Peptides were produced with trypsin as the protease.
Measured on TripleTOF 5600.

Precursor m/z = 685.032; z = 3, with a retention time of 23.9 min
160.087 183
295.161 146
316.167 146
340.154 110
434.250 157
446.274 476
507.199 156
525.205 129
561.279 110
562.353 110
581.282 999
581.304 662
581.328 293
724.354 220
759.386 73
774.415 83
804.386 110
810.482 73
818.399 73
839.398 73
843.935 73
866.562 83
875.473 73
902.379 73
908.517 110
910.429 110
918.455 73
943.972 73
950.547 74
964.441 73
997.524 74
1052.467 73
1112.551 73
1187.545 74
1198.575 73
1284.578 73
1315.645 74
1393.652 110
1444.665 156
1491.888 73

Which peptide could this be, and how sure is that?
[iTRAQ8plex]-EK[iTRAQ8plex]YNADYDLSAR
Conf.: 0.99

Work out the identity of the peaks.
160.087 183 none
295.161 146 none
316.167 146 y3-NH3
340.154 110 none
434.250 157 b1
446.274 476 y4
507.199 156 none
525.205 129 none
561.279 110 none
562.353 110 none
581.282 999 none
581.304 662 none
581.328 293 none
724.354 220 y6
759.386 73 none
774.415 83 none
804.386 110 none
810.482 73 none
818.399 73 none
839.398 73 y7
843.935 73 none
866.562 83 b2
875.473 73 none
902.379 73 none
908.517 110 none
910.429 110 y8
918.455 73 none
943.972 73 none
950.547 74 none
964.441 73 none
997.524 74 none
1052.467 73 none
1112.551 73 none
1187.545 74 y10
1198.575 73 none
1284.578 73 none
1315.645 74 none
1393.652 110 none
1444.665 156 none
1491.888 73 none

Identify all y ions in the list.
y4, y6, y7, y8 and y10.

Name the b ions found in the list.
b1 and b2.

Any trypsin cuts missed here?
Missed after K2; count 1.

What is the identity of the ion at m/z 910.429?
The signal at m/z 910.429 corresponds to y8, namely the last 8 residues (ADYDLSAR), charge 1+.